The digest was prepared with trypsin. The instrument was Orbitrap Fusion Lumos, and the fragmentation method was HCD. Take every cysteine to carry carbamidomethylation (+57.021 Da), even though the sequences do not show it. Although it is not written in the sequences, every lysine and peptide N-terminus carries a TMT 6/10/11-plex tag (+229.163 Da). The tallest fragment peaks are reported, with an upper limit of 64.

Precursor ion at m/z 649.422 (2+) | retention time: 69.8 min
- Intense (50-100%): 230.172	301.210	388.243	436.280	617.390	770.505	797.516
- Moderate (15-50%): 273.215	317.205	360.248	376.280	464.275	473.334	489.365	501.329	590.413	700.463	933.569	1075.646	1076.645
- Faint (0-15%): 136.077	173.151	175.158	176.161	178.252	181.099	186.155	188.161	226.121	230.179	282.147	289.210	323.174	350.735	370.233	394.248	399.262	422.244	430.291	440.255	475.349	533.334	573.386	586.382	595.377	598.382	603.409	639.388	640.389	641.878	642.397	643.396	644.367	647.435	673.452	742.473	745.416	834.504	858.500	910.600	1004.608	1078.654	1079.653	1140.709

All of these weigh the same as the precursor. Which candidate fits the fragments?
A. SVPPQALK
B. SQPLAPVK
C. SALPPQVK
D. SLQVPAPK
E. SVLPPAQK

Chosen: C (SALPPQVK). b and y ions matched: 3 for A, 3 for B, 12 for C, 4 for D and 2 for E.

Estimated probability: 0.99
Explained peaks: 230.172 intact tag | 289.210 a1 | 317.205 b1 | 323.174 int PPQ | 350.735 y4++ | 360.248 a2 | 370.233 b2-H2O | 376.280 y1 | 388.243 b2 | 399.262 y5++ | 422.244 int PPQV | 473.334 a3 | 475.349 y2 | 501.329 b3 | 586.382 y3-NH3 | 598.382 b4 | 603.409 y3 | 700.463 y4 | 797.516 y5 | 910.600 y6